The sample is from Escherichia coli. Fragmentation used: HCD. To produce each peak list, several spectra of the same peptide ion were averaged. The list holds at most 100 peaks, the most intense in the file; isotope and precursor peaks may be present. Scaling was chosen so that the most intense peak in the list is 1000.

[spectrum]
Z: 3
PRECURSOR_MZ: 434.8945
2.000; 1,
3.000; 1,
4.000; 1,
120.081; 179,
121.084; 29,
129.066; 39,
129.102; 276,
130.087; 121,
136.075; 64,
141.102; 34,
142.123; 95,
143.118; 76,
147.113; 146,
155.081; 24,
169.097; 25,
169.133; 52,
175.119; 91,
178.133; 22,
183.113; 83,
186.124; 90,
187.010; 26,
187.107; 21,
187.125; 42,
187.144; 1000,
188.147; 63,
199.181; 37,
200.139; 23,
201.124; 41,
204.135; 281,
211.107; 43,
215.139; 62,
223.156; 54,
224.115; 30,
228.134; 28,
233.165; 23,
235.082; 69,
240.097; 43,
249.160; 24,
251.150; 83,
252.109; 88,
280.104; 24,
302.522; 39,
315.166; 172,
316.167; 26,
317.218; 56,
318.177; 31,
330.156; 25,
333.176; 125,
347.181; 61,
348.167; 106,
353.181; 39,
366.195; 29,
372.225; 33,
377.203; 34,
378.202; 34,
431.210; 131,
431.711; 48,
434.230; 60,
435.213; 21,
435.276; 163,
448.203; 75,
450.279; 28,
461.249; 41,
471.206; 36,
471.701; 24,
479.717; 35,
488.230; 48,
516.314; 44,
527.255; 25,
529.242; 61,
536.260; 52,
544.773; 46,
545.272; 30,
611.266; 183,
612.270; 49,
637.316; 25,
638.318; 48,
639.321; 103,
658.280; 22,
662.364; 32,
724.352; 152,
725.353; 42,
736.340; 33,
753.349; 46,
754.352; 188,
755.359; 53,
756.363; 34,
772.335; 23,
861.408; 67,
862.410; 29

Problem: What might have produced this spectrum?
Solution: TILNHLYDEGK (high)

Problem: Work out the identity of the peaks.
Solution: 129.102 = y1-H2O | 130.087 = y1-NH3 | 136.075 = Y immonium | 147.113 = y1 | 186.124 = y2-H2O | 187.107 = y2-NH3 | 187.144 = a2 | 188.147 = a2 isotope | 200.139 = int. LN-CO | 204.135 = y2 | 215.139 = b2 | 223.156 = int. HL-CO | 224.115 = int. NH-CO | 228.134 = int. LN | 251.150 = int. HL | 252.109 = int. NH | 315.166 = y3-H2O | 316.167 = y3-H2O isotope | 333.176 = y3 | 431.210 = y7 2+ | 431.711 = y7 2+ isotope | 448.203 = y4 | 479.717 = y8-NH3 2+ | 488.230 = y8 2+ | 529.242 = int. HLYD | 536.260 = y9-NH3 2+ | 544.773 = y9 2+ | 545.272 = y9 2+ isotope | 611.266 = y5 | 612.270 = y5 isotope | 724.352 = y6 | 725.353 = y6 isotope | 861.408 = y7 | 862.410 = y7 isotope